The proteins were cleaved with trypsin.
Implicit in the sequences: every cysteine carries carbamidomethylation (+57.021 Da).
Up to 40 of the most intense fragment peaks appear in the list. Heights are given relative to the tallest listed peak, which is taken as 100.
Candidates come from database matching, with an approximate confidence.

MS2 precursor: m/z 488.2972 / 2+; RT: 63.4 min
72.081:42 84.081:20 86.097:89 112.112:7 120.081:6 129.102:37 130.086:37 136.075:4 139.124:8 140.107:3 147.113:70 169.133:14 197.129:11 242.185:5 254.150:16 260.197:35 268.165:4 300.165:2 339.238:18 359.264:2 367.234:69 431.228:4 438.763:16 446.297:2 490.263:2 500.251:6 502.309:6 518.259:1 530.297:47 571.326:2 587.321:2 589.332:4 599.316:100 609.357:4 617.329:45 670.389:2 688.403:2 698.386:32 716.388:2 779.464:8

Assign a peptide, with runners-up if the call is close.
LFQIDVLK (probable)

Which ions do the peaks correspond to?
b5-H2O = 599.32, immonium L/I = 86.10, y1 = 147.11, b5 = 617.33, immonium V = 72.08, y1-H2O = 129.10, y1-NH3 = 130.09, y2 = 260.20, b6-H2O = 698.39, immonium K-NH3 = 84.08, immonium F = 120.08, y2-H2O = 242.19, a5 = 589.33, y3 = 359.26

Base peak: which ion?
m/z 599.316, ion b5-H2O, the first 5 residues (LFQID), charge 1+ after loss of water.

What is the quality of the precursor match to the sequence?
The calculated m/z equals 488.2973; accordingly, the error equals -0.2 ppm.

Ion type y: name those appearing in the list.
y1, y2 and y3.

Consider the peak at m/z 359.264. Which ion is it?
m/z 359.264 represents y3, namely the last 3 residues (VLK), charge 1+.